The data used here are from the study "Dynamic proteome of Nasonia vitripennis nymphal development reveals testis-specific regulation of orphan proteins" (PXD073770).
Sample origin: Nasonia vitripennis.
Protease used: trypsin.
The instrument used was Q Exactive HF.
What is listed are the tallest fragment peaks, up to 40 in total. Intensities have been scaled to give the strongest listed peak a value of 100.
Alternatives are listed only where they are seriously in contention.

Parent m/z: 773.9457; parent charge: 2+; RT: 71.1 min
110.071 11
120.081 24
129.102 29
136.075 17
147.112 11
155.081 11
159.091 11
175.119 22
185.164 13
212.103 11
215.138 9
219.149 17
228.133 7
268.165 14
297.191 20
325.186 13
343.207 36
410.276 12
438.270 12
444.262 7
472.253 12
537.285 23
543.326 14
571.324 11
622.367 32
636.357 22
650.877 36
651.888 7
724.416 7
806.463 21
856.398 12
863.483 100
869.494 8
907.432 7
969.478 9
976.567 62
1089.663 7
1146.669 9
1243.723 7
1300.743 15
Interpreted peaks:
| m/z | ion |
|---|---|
| 863.483 | y9 |
| 976.567 | y10 |
| 343.207 | y3 |
| 650.877 | y14++ |
| 622.367 | y13++ |
| 120.081 | F immonium |
| 537.285 | y5 |
| 636.357 | y6 |
| 175.119 | y1 |
| 806.463 | y8 |
| 219.149 | a2 |
| 1300.743 | y14 |
| 268.165 | internal-PGL |
| 543.326 | a6 |
| 325.186 | internal-GPGL |
| 438.270 | internal-PGLLG |
| 212.103 | internal-GPG |
| 155.081 | internal-GP |
| 110.071 | H immonium |
| 571.324 | b6 |
| 1146.669 | y12 |
| 724.416 | y15++ |
| 228.133 | internal-LGG |
| 1243.723 | y13 |
Possible identities: {"VFGPGLLGGIVGHPAR": 0.99}
Theoretical neutral mass: 1545.8780 Da; Mass error: -0.7 ppm; Bond coverage: 11 of 15; Order not shown by the fragments: G5-L6, G9-I10, G12-H13, P14-A15